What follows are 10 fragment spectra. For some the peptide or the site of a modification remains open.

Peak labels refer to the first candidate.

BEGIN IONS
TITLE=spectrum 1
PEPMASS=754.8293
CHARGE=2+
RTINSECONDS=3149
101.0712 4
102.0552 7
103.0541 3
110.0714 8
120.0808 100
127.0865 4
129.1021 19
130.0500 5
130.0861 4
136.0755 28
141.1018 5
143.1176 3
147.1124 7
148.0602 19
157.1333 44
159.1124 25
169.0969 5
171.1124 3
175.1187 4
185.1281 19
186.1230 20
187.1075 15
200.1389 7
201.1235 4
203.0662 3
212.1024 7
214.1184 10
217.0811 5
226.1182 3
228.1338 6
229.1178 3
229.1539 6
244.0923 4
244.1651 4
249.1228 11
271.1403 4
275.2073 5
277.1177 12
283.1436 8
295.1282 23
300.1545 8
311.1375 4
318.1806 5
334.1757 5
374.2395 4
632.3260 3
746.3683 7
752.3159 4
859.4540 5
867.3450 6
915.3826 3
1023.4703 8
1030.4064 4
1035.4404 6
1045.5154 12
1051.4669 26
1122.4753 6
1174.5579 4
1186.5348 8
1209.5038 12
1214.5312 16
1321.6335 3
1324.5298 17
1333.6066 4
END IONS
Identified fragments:
- 120.0808: F immonium
- 157.1333: a(2)
- 136.0755: Y immonium
- 1051.4669: b(9)
- 295.1282: y(2)
- 185.1281: b(2)
- 148.0602: y(1)
- 1324.5298: y(10)
- 1214.5312: b(10)
- 1209.5038: y(9)
- 277.1177: y(2)-H2O
- 283.1436: int. YF-CO
- 1186.5348: a(10)
- 1023.4703: a(9)
- 300.1545: b(3)
- 102.0552: E immonium
- 1122.4753: y(8)
- 1035.4404: y(7)
- 130.0500: y(1)-H2O
- 311.1375: int. YF
- 201.1235: int. LD-CO
- 229.1178: int. LD
- 203.0662: int. DS
Best candidate: ALDSSYREEYFE
Reliability: high

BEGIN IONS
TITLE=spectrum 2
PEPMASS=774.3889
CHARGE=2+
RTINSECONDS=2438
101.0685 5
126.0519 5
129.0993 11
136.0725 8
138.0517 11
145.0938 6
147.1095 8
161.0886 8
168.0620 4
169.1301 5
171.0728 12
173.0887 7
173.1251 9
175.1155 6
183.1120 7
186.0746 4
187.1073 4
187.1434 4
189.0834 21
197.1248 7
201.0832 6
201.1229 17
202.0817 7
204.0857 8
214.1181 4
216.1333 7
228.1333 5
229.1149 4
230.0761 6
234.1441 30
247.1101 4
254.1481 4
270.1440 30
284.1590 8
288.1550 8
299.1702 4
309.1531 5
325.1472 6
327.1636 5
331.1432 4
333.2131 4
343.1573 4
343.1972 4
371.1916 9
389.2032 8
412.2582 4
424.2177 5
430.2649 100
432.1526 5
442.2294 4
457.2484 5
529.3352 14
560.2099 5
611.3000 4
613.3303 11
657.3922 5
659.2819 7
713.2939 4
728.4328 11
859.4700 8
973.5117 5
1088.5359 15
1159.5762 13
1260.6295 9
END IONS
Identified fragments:
- 430.2649: y(4)
- 234.1441: y(2)
- 270.1440: b(3)-H2O
- 201.1229: int. VT
- 1088.5359: y(10)
- 529.3352: y(5)
- 1159.5762: y(11)
- 728.4328: y(7)
- 1260.6295: y(12)
- 371.1916: b(4)-H2O
- 288.1550: b(3)
- 284.1590: int. PVS
- 389.2032: b(4)
- 859.4700: y(8)
- 183.1120: int. VT-H2O
- 202.0817: int. N(+0.98)N-CO
- 216.1333: y(2)-H2O
- 230.0761: int. N(+0.98)N
- 973.5117: y(9)
- 657.3922: y(6)
- 432.1526: int. AN(+0.98)NM
- 228.1333: int. QV
- 412.2582: y(4)-H2O
- 331.1432: int. MAQ
- 333.2131: y(3)
- 442.2294: b(5)-H2O
- 299.1702: int. AQV
- 187.1073: int. SV
Best candidate: TSVTAN(+0.98)NMAQVPVSK
Reliability: fairly high

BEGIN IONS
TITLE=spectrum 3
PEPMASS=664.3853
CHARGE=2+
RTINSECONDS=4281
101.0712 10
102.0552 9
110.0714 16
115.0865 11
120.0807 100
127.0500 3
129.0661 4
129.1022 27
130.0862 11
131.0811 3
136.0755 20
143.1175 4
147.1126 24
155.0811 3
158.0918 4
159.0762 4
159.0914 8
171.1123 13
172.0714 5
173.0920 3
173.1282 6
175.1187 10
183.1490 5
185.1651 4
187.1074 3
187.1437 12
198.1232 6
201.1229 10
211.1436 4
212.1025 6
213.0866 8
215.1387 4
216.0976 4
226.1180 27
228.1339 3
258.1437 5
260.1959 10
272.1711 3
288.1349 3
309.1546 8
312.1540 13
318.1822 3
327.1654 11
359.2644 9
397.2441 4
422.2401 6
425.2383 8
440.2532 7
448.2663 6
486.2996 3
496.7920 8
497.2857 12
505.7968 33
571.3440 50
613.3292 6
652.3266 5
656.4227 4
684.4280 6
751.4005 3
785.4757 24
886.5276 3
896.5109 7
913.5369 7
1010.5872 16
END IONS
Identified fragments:
- 120.0807: F immonium
- 571.3440: y(5)
- 505.7968: y(9)^2
- 226.1180: int. PQ
- 129.1022: y(1)-H2O
- 785.4757: y(7)
- 147.1126: y(1)
- 1010.5872: y(9)
- 312.1540: int. PDV
- 171.1123: b(2)
- 187.1437: int. TI-CO
- 497.2857: y(9)-NH3^2
- 327.1654: int. PQT
- 130.0862: y(1)-NH3
- 260.1959: y(2)
- 101.0712: Q immonium
- 359.2644: y(3)
- 213.0866: int. PD
- 309.1546: int. PQT-H2O
- 425.2383: int. IPDV
- 496.7920: y(9)-H2O^2
- 913.5369: y(8)
- 440.2532: int. PQTI
- 896.5109: y(8)-NH3
- 198.1232: int. PQ-CO
- 684.4280: y(6)
- 448.2663: y(8)-H2O^2
- 652.3266: int. PQTIPD
- 183.1490: int. IP-CO
- 143.1175: a(2)
- 215.1387: int. TI
- 211.1436: int. IP
- 318.1822: b(3)
Best candidate: IGFPQTIPDVLK
Reliability: high

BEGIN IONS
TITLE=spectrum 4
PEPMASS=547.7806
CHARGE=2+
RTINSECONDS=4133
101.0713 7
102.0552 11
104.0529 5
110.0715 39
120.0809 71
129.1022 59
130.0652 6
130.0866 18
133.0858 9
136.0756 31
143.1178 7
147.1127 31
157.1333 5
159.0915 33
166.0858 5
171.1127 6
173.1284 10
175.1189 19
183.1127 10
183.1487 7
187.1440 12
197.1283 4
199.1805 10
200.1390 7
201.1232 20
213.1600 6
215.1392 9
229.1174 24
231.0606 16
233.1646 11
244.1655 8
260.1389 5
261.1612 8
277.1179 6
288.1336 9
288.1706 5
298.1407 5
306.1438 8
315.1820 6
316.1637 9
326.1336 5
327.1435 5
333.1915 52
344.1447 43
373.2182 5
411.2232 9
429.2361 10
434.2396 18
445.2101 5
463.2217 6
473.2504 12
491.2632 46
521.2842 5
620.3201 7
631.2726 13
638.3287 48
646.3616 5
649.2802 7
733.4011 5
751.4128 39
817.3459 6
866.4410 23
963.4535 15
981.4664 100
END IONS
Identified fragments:
- 981.4664: y(8)
- 120.0809: F immonium
- 129.1022: y(1)-H2O
- 333.1915: y(2)
- 638.3287: y(5)
- 491.2632: y(4)
- 344.1447: b(3)
- 751.4128: y(6)
- 159.0915: W immonium
- 147.1127: y(1)
- 229.1174: b(2)
- 866.4410: y(7)
- 201.1232: a(2)
- 130.0866: y(1)-NH3
- 434.2396: y(3)
- 231.0606: int. N(+0.98)D
- 963.4535: y(8)-H2O
- 473.2504: y(4)-H2O
- 233.1646: int. LF-CO
- 288.1336: int. TW
- 316.1637: y(2)-NH3
- 261.1612: int. LF
- 306.1438: int. FGT
- 620.3201: y(5)-H2O
- 315.1820: y(2)-H2O
- 260.1389: int. TW-CO
- 326.1336: b(3)-H2O
- 733.4011: y(6)-H2O
Best candidate: LN(+0.98)DLFGTWK
Reliability: high

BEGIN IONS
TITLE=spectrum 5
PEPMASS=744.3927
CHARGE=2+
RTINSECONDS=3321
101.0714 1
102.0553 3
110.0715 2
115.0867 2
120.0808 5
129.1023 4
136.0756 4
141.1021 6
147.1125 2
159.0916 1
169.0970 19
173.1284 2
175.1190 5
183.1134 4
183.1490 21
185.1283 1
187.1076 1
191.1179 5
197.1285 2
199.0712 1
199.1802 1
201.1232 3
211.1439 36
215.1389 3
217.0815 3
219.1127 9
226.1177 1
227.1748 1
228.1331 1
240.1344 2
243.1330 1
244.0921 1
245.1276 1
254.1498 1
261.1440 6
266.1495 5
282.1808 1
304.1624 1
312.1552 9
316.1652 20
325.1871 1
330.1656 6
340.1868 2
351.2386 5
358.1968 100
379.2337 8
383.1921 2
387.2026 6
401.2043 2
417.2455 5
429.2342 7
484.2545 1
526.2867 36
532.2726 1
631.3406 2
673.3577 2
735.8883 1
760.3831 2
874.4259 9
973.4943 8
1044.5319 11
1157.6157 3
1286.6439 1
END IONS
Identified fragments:
- 1044.5319: y(9)
- 312.1552: b(3)-H2O
- 874.4259: y(7)
- 973.4943: y(8)
- 330.1656: b(3)
- 175.1190: y(1)
- 417.2455: y(3)
- 183.1134: b(2)-H2O
- 102.0553: E immonium
- 201.1232: b(2)
- 1157.6157: y(10)
- 631.3406: y(5)
- 173.1284: a(2)
- 760.3831: y(6)
- 532.2726: y(4)
- 304.1624: y(2)
Best candidate: LSEIAVNEVDLER selected as M+1
Reliability: high

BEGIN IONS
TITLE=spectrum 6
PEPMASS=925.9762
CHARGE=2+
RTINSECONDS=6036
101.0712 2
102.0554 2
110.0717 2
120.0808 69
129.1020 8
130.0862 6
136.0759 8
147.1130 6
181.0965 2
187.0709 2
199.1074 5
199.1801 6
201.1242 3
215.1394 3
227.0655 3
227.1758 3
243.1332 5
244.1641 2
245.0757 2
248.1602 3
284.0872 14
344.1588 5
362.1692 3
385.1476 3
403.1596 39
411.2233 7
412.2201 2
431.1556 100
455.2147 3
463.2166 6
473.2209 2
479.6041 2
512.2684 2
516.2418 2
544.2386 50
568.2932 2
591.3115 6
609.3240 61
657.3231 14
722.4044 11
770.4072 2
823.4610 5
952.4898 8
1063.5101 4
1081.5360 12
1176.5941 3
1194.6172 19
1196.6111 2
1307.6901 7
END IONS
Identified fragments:
- 431.1556: b(4)
- 120.0808: F immonium
- 609.3240: y(5)
- 544.2386: b(5)
- 403.1596: a(4)
- 1194.6172: y(10)
- 284.0872: b(3)
- 657.3231: b(6)
- 1081.5360: y(9)
- 722.4044: y(6)
- 129.1020: y(1)-H2O
- 136.0759: Y immonium
- 952.4898: y(8)
- 411.2233: y(3)
- 130.0862: y(1)-NH3
- 147.1130: y(1)
- 199.1801: int. LI-CO
- 591.3115: y(5)-H2O
- 463.2166: int. PTYT
- 344.1588: int. PTY-H2O
- 243.1332: int. LE
- 823.4610: y(7)
- 199.1074: int. PT
- 227.0655: b(2)
- 215.1394: int. TL
- 227.1758: int. LI
- 362.1692: int. PTY
- 248.1602: y(2)
- 512.2684: y(4)
- 770.4072: b(7)
- 516.2418: a(5)
- 473.2209: int. LEET
- 181.0965: int. PT-H2O
- 102.0554: a(1)
Best candidate: EN(-17.03)GFLILEETLPTYTK
Reliability: medium

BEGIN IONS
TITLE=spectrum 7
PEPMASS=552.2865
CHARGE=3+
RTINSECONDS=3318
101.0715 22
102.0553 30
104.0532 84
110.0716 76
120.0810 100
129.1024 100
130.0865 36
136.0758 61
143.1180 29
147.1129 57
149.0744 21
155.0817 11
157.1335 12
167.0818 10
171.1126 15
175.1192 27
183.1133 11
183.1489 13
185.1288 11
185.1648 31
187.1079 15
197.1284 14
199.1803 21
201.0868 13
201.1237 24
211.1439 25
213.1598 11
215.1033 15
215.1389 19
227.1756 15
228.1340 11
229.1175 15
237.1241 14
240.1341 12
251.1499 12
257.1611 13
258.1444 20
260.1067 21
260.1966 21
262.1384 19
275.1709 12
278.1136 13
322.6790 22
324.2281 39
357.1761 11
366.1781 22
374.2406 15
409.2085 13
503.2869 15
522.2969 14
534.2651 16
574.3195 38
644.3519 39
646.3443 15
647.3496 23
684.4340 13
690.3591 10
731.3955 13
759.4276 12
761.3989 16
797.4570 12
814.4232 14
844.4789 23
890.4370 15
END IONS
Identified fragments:
- 129.1024: y(1)-H2O
- 104.0532: M immonium
- 110.0716: H immonium
- 147.1129: y(1)
- 574.3195: y(5)
- 130.0865: y(1)-NH3
- 102.0553: E immonium
- 201.1237: a(2)
- 647.3496: b(6)-H2O
- 101.0715: Q immonium
- 366.1781: b(3)
- 258.1444: y(2)-NH3
- 534.2651: b(5)-H2O
- 374.2406: y(3)
- 503.2869: y(4)
- 229.1175: b(2)
- 257.1611: y(2)-H2O
- 275.1709: y(2)
- 357.1761: int. EVQ
Best candidate: VEHVSIMN(+0.98)GIAEVQK
Reliability: fairly high

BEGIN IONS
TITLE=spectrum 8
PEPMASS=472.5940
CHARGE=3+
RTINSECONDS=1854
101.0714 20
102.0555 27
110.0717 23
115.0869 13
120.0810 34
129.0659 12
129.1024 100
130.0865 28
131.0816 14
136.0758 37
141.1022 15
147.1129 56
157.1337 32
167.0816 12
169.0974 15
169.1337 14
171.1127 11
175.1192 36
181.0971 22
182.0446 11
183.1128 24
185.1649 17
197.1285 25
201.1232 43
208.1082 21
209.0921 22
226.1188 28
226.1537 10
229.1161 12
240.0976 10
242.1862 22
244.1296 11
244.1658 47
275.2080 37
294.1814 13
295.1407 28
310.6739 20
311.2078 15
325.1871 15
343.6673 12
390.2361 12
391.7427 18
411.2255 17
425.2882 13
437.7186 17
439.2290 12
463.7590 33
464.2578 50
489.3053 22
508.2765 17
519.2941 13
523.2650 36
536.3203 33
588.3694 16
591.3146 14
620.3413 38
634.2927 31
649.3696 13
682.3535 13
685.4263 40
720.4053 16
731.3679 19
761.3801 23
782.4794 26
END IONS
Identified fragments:
- 129.1024: y(1)-H2O
- 147.1129: y(1)
- 685.4263: y(6)
- 275.2080: y(2)
- 536.3203: b(5)-H3PO4
- 634.2927: b(5)
- 130.0865: y(1)-NH3
- 782.4794: y(7)
- 242.1862: b(2)
- 489.3053: y(4)
- 101.0714: Q immonium
- 391.7427: y(7)^2
- 411.2255: int. PVVD
- 508.2765: int. PPVVD
- 588.3694: y(5)
- 311.2078: b(3)-H3PO4
- 519.2941: int. PQPPV
- 294.1814: int. PPV
- 390.2361: y(3)
Best candidate: KLS(+79.97)PQPPVVDKK
Reliability: fairly high

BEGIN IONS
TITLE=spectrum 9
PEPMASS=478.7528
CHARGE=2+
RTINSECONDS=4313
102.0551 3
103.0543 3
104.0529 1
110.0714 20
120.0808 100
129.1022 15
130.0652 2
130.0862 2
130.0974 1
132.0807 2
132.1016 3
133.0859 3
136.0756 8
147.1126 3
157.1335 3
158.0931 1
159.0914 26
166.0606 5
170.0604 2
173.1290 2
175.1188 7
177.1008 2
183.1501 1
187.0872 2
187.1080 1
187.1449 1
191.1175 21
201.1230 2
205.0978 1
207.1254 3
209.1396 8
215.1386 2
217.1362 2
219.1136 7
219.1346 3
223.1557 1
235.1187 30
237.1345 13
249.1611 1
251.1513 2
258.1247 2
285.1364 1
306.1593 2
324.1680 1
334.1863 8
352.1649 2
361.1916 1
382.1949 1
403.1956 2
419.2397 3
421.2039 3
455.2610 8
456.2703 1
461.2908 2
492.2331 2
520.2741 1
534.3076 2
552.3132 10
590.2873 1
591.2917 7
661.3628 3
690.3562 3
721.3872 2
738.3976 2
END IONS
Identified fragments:
- 120.0808: F immonium
- 235.1187: int. PH
- 159.0914: W immonium
- 191.1175: a(2)
- 110.0714: H immonium
- 237.1345: int. HV
- 552.3132: y(5)
- 209.1396: int. HV-CO
- 455.2610: y(4)
- 334.1863: int. PHV
- 219.1136: b(2)
- 207.1254: int. PH-CO
- 219.1346: y(2)
- 132.1016: y(1)
- 201.1230: y(2)-H2O
- 738.3976: y(6)
- 258.1247: int. AW
- 492.2331: int. AWPH
- 534.3076: y(5)-H2O
- 324.1680: int. HVS
- 187.1080: int. VS
Best candidate: FAWPHVSL
Reliability: medium

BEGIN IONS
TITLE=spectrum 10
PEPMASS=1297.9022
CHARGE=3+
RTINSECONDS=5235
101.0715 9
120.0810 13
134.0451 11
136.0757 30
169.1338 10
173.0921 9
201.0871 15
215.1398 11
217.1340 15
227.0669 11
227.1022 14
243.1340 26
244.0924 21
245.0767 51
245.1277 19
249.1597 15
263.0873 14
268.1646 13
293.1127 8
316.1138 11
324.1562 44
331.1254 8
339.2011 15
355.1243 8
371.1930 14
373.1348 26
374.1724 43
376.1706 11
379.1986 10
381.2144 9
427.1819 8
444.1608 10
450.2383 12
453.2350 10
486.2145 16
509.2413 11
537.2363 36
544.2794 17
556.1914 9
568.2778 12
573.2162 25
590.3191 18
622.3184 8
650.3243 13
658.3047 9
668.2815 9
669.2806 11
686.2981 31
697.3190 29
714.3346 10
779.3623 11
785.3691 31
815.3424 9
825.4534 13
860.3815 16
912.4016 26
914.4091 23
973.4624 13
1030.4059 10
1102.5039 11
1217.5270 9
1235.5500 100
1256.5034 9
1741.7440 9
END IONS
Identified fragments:
- 1235.5500: y(10)
- 245.0767: y(2)-H2O
- 324.1562: int. PEP
- 374.1724: int. EPF
- 537.2363: int. PFEY
- 686.2981: b(6)
- 785.3691: b(7)
- 136.0757: Y immonium
- 697.3190: int. PPEPFE
- 912.4016: y(7)
- 373.1348: int. EDQ
- 243.1340: int. EL
- 573.2162: b(5)
- 914.4091: b(8)
- 244.0924: int. DQ
- 245.1277: int. PF
- 201.0871: b(2)
- 339.2011: int. PVAA
- 217.1340: int. PF-CO
- 227.1022: int. EP
- 371.1930: int. QEL
- 263.0873: y(2)
- 120.0810: F immonium
- 268.1646: int. PVA
- 568.2778: int. PPEPF
- 316.1138: b(3)
- 215.1398: int. EL-CO
- 134.0451: y(1)
- 376.1706: y(3)
- 779.3623: int. PFEYIE
- 669.2806: b(6)-NH3
- 815.3424: y(6)
- 101.0715: Q immonium
- 556.1914: b(5)-NH3
- 1217.5270: y(10)-H2O
- 668.2815: y(5)
- 658.3047: a(6)
- 173.0921: a(2)
- 355.1243: int. EDQ-H2O
- 293.1127: int. EY
Best candidate: AEDQELVEPVAAFGPMN(+0.98)DEEKEPEPPEPFEYIED selected as M+1
Reliability: medium
Alternative assignments: AEDQELVEPVAAFGPMNDEEKEPEPPEPFEYIED selected as M+2 [very low]
The extra dalton could be deamidation or an isotope peak.

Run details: Species: Drosophila melanogaster. The digest was prepared with trypsin. Instrument and fragmentation method: Q Exactive, HCD.